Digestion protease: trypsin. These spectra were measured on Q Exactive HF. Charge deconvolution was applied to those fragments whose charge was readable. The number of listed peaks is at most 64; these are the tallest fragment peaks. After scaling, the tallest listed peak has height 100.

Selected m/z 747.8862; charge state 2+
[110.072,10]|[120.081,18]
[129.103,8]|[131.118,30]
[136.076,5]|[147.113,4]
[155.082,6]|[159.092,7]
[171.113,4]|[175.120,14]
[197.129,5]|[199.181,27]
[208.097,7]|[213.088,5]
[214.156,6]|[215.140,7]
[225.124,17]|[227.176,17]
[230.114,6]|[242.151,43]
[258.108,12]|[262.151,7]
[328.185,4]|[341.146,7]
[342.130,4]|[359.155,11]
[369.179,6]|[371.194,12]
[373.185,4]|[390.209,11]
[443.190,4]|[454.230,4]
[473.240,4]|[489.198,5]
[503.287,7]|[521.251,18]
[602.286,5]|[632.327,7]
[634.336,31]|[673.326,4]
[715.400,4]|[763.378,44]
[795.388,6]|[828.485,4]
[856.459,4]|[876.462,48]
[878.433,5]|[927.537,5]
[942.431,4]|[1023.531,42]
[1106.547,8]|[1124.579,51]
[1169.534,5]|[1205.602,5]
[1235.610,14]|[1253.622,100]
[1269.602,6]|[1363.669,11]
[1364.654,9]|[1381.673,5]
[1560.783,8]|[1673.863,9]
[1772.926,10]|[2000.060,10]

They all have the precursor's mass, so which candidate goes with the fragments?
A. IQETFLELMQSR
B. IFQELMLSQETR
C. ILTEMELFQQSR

It is A, IQETFLELMQSR.

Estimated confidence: very high
Fragment assignments: y10 at 1253.622; y9 at 1124.579; y7 at 876.462; y6 at 763.378; b2 at 242.151; y8 at 1023.531; y5 at 634.336; immonium F at 120.081; y4 at 521.251; b2-NH3 at 225.124; y10-H2O at 1235.610; y1 at 175.120; internal QE at 258.108; b3 at 371.194; y11-H2O at 1363.669; y3 at 390.209; internal QET at 359.155; y11-NH3 at 1364.654; internal FLEL at 503.287; y2 at 262.151; internal QET-H2O at 341.146; a2 at 214.156; internal QE-CO at 230.114; y11 at 1381.673; b5-NH3 at 602.286; b4-H2O at 454.230; y3-NH3 at 373.185